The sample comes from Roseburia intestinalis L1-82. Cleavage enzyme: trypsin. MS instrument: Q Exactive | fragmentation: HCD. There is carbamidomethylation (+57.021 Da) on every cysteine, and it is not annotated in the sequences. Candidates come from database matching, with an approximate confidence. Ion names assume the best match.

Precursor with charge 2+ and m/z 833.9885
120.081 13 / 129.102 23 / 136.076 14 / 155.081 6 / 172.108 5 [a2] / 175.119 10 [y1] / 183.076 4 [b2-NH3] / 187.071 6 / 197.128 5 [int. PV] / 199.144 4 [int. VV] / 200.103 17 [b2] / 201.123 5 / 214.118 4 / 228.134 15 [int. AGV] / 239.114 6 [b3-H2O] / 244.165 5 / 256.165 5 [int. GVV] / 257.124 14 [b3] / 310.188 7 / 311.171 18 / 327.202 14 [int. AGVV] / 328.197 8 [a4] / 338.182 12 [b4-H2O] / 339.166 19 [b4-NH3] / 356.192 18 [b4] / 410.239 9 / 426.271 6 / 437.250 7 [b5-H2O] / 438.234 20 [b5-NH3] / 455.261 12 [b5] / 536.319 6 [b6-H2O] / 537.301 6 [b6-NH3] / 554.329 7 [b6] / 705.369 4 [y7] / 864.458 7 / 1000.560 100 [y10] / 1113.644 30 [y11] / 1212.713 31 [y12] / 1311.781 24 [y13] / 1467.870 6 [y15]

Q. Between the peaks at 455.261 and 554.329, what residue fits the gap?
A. The peaks are 99.068 apart, matching valine (V) with residue mass 99.068.

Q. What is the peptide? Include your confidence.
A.
  QAGVVVIPVVASVAMAR (confidence 99%)

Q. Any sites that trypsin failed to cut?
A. Zero missed sites.

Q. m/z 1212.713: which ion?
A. At m/z 1212.713 the ion is y12, which denotes the last 12 residues (VIPVVASVAMAR), charge 1+.

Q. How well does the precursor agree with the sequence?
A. The deviation from the calculated m/z of 833.9873 is +1.5 ppm.

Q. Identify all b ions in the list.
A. b2, b3, b4, b5 and b6.